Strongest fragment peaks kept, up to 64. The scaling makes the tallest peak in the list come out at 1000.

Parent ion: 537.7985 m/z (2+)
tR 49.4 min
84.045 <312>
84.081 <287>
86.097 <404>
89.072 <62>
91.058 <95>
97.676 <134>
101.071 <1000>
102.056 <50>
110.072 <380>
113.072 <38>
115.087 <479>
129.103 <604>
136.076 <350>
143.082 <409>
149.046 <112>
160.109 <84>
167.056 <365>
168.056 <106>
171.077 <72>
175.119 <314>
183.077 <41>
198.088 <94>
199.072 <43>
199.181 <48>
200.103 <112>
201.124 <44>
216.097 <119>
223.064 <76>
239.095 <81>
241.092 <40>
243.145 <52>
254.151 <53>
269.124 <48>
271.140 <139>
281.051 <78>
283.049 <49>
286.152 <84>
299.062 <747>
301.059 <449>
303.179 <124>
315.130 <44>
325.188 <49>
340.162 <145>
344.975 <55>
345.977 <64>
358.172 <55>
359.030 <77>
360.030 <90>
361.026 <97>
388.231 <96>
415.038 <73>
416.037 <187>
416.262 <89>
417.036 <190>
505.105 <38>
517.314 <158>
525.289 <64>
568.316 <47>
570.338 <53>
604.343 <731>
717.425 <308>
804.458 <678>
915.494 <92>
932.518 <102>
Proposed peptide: AAQSLSTLQR
Estimated confidence: 0.99
PTMs: none | Theoretical neutral mass: 1073.5829 Da | Organism: Leishmania tarentolae | Residues whose order the peaks leave open: none
Ion assignments: imm(Q-NH3) 84.045; imm(L/I) 86.097; imm(Q) 101.071; a2+ 115.087; b2+ 143.082; y1+ 175.119; a3+ 243.145; b3+ 271.140; y2-NH3+ 286.152; y2+ 303.179; b4-H2O+ 340.162; b4+ 358.172; y3+ 416.262; y4+ 517.314; y5+ 604.343; y6+ 717.425; y7+ 804.458; y8-NH3+ 915.494; y8+ 932.518

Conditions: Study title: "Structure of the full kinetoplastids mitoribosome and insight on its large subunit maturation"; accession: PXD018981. Organisms in this study: Leishmania tarentolae and Trypanosoma cruzi cruzi. Peptides were generated by digestion with trypsin. Setup: Q Exactive, HCD.